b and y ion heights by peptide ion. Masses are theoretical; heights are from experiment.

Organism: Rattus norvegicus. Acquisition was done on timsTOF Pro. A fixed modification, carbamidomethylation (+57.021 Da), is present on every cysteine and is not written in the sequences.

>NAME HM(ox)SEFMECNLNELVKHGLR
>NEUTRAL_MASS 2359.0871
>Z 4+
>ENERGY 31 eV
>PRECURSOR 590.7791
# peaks
501.176 [39.77] [b4]
648.245 [32.15] [b5]
648.246 [73.68] [b10^2+]
709.447 [32.15] [y6]
779.285 [36.84] [b6]
791.412 [39.18] [y13^2+]
856.932 [100.00] [y14^2+]
908.328 [5.26] [b7]
1068.358 [14.04] [b8]

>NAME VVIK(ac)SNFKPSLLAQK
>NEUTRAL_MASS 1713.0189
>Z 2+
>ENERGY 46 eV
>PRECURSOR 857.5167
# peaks
312.228 [5.14] [b3]
346.208 [58.30] [y3]
459.293 [64.55] [y4]
482.334 [32.57] [b4]
569.366 [56.59] [b5]
572.377 [41.14] [y5]
659.409 [34.86] [y6]
756.461 [100.00] [y7]
830.477 [79.98] [b7]
884.556 [30.30] [y8]
958.572 [32.01] [b8]
1031.625 [10.86] [y9]
1055.625 [11.43] [b9]
1145.668 [18.29] [y10]
1232.700 [42.85] [y11]
1255.741 [5.14] [b11]
1368.825 [23.43] [b12]
1402.805 [15.43] [y12]
1515.889 [13.15] [y13]
1567.921 [5.71] [b14]

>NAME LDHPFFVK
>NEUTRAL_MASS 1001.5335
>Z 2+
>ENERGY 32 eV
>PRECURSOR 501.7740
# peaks
366.177 [32.64] [b3]
393.250 [32.23] [y3]
463.230 [38.09] [b4]
540.318 [46.85] [y4]
610.298 [43.51] [b5]
637.371 [100.00] [y5]
757.367 [27.20] [b6]
774.430 [16.74] [y6]
856.435 [25.10] [b7]
889.457 [18.41] [y7]

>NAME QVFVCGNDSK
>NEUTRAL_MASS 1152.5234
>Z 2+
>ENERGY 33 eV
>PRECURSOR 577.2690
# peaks
228.134 [4.36] [b2]
463.215 [29.10] [y4]
520.236 [38.55] [y5]
680.267 [100.00] [y6]
779.335 [20.36] [y7]
926.404 [17.09] [y8]
1025.472 [11.27] [y9]